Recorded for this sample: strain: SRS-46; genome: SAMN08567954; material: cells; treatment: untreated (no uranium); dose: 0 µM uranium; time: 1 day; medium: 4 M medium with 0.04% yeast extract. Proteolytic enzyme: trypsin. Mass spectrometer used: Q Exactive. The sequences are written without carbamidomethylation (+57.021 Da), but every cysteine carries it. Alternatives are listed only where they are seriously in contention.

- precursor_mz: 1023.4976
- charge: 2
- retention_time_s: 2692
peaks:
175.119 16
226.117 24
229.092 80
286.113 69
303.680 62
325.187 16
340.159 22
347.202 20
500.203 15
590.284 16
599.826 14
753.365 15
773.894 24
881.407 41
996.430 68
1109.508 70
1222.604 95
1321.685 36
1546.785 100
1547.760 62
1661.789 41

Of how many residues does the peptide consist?
19 residues in total.

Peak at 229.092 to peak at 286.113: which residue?
The gap equals 57.021 and corresponds to glycine (G), which has a residue mass of 57.021.

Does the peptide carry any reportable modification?
Negative.

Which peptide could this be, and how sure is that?
1) NNGVDPQVLIDQYGADTAR	0.99

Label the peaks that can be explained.
mz,ion
175.12,y1
347.20,y3
590.28,y6
753.37,y7
881.41,y8
996.43,y9
1109.51,y10
1222.60,y11
1321.69,y12
1546.79,y14
773.89,y14++
1661.79,y15
229.09,b2
286.11,b3
500.20,b5
226.12,int PQ
325.19,int PQV

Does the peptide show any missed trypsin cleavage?
No.

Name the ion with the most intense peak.
The signal at m/z 1546.785 corresponds to y14, namely the last 14 residues (PQVLIDQYGADTAR), charge 1+.

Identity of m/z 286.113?
m/z 286.113 is identified as b3, representing the first 3 residues (NNG), charge 1+.

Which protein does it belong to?
Leucine--tRNA ligase (leuS, A0ABN5CYG0, Burkholderia cepacia), residues 630 to 648 (shared; other genes: 1).